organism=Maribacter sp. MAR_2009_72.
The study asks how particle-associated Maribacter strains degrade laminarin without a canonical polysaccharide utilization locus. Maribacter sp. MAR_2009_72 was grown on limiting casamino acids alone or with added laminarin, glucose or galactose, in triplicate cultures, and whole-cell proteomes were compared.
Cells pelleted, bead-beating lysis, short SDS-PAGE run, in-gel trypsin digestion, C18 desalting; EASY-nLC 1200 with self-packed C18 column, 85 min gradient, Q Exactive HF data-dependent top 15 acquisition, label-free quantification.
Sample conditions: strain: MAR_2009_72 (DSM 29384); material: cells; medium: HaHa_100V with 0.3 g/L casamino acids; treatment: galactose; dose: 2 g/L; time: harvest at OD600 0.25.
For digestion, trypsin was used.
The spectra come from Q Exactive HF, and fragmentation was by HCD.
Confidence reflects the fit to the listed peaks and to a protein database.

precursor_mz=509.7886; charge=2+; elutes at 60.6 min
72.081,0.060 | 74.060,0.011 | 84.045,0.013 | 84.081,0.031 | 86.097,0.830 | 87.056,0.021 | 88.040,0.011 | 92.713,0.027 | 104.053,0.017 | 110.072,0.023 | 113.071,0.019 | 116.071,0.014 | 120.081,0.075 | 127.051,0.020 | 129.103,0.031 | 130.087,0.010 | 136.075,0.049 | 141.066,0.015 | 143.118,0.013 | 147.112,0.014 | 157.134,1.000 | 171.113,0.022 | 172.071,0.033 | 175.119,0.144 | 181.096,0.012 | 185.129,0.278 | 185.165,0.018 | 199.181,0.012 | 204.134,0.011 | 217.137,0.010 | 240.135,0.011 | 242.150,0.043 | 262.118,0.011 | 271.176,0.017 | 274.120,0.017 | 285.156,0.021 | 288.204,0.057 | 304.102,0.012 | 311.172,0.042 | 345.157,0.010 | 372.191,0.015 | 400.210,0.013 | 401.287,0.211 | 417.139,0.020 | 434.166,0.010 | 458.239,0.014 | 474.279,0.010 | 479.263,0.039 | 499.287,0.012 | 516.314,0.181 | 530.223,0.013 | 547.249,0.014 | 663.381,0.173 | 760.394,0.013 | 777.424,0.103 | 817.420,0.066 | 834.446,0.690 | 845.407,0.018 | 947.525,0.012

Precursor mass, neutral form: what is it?
Result 1017.563 Da; calc: (m/z − 1.00728) × 2.

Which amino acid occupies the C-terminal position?
Arginine, written R.

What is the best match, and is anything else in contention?
* ALGNFDLLR (confidence 99%)

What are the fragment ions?
157.13 = a2 | 86.10 = L/I immonium | 834.45 = y7 | 185.13 = b2 | 401.29 = y3 | 516.31 = y4 | 663.38 = y5 | 175.12 = y1 | 777.42 = y6 | 120.08 = F immonium | 817.42 = y7-17 | 288.20 = y2 | 242.15 = b3 | 172.07 = int(GN) | 171.11 = int(LG) | 285.16 = int(LGN) | 87.06 = N immonium | 271.18 = y2-17 | 760.39 = y6-17 | 143.12 = int(LG-28) | 947.53 = y8 | 499.29 = y4-17 | 88.04 = D immonium | 262.12 = int(NF) | 434.17 = int(GNFD)

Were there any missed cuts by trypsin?
Count: 0.

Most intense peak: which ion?
mz=157.134; ion=a2; description=the first 2 residues (AL), charge 1+, minus CO

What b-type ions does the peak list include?
b2 and b3.